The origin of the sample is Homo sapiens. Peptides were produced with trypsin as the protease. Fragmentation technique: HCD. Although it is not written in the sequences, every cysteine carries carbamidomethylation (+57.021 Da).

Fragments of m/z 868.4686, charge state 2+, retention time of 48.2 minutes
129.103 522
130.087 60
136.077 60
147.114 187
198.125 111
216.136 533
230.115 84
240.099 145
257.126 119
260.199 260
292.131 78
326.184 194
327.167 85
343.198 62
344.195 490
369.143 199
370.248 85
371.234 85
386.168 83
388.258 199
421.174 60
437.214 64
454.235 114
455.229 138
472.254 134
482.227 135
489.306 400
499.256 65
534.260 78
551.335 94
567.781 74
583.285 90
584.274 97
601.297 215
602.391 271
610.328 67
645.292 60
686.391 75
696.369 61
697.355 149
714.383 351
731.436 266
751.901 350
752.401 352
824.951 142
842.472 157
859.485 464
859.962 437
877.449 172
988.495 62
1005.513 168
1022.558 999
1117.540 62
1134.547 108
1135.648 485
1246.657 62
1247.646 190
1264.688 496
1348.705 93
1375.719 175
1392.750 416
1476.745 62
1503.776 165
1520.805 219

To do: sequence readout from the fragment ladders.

From precursor m/z 868.4686 and charge 2+, the neutral mass comes to 1734.923 Da.

Beginning at water plus a proton (19.018), read the y ions from the C-terminus:
y1 147.114: +128.096 = K
y2 260.199: +113.085 = L/I
y3 388.258: +128.059 = Q
y4 489.306: +101.048 = T
y5 602.391: +113.085 = L/I
y6 731.436: +129.045 = E
y8 1022.558: +291.122 = maybe Q + Y; order not shown
y9 1135.648: +113.090 = L/I
y10 1264.688: +129.040 = E
y11 1392.750: +128.062 = Q
y12 1520.805: +128.055 = Q
Gap from the last y ion to MH+: 215.12 = maybe K + S; order not shown

Reading from the N-terminal end, the b series starts at a proton (1.007):
b2 216.136: +215.129 = maybe K + S; order not shown
b3 344.195: +128.059 = Q
b4 472.254: +128.059 = Q
b5 601.297: +129.043 = E
b6 714.383: +113.086 = L/I
b7 877.449: +163.066 = Y
b8 1005.513: +128.064 = Q
b9 1134.547: +129.034 = E
b10 1247.646: +113.099 = L/I
b12 1476.745: +229.099 = maybe Q + T; order not shown
The last b ion falls 241.17 short of MH+ minus water, which corresponds to maybe K + L/I; order not shown

Putting the steps together: {215.129}QQELYQELTQLK. This is not a full sequence. Leu and Ile weigh the same, so both are written L.

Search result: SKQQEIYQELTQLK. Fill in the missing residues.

215.129 Da is SK, whose residues add up to 215.127.
Its calculated mass is 1734.915 Da, and the precursor gives 1734.923.

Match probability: 99%
Matched peaks:
y1-H2O: 129.103
y1-NH3: 130.087
imm Y: 136.077
y1: 147.114
b2-H2O: 198.125
b2: 216.136
internal TQ: 230.115
internal QQ: 257.126
y2: 260.199
internal YQ: 292.131
b3-H2O: 326.184
b3-NH3: 327.167
internal LTQ: 343.198
b3: 344.195
y3-H2O: 370.248
y3-NH3: 371.234
internal QQE: 386.168
y3: 388.258
internal YQE: 421.174
b4-NH3: 455.229
b4: 472.254
y4: 489.306
internal QQEI: 499.256
internal QEIY: 534.260
b9^2: 567.781
b5-H2O: 583.285
b5-NH3: 584.274
b5: 601.297
y5: 602.391
a6: 686.391
b6-H2O: 696.369
b6-NH3: 697.355
b6: 714.383
y6: 731.436
y12-H2O^2: 751.901
y12-NH3^2: 752.401
y13^2: 824.951
y7-NH3: 842.472
precursor-NH3^2: 859.962
b7: 877.449
b8: 1005.513
y8: 1022.558
b9: 1134.547
y9: 1135.648
b10: 1247.646
y10: 1264.688
y11-NH3: 1375.719
y11: 1392.750
b12: 1476.745
y12-NH3: 1503.776
y12: 1520.805